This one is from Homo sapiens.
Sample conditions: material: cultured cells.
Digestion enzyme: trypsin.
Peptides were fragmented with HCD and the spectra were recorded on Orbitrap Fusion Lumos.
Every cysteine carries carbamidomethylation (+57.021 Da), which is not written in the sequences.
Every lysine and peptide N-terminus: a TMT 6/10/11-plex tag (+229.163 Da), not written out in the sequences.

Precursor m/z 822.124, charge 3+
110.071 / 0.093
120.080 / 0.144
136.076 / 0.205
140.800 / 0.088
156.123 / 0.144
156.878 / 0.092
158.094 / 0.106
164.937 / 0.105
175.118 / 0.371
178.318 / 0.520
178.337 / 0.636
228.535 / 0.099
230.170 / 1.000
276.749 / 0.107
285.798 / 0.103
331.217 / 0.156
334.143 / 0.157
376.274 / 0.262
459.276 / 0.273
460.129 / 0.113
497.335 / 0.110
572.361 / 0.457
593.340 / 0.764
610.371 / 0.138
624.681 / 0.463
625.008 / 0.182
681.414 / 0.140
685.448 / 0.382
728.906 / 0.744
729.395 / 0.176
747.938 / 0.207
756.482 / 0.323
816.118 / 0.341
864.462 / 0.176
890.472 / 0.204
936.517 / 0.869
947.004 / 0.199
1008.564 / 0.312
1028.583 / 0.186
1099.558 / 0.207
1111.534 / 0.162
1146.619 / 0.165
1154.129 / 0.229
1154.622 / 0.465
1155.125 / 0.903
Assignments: 175.118 (y1 +R); 593.340 (y5); 1099.558 (y9); 728.906 (y10^2 +K); 890.472 (y13^2 +AHD); 947.004 (y14^2 +I); 331.217 (b1 +T); 459.276 (b2 +Q); 572.361 (b3 +L); 685.448 (b4 +I); 756.482 (b5 +A); 1008.564 (b7 +HD); 747.938 (b9^2 +KE); 936.517 (b12^2 +VYD); 1028.583 (b14^2 +IA); 158.094 (y1-NH3); 816.118 (prec-H2O^3); 110.071 (imm. H); 120.080 (imm. F); 136.076 (imm. Y); 230.170 (intact tag)
Suggested sequence: TQLIAHDKEVYDIAFSR (very high)
Modified residues: only the fixed ones
Share of listed intensity explained: 57%
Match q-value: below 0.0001
Measured neutral mass: 2463.350 Da
Stretches of unproven order: H6-D7, V10-D12, I13-A14, F15-S16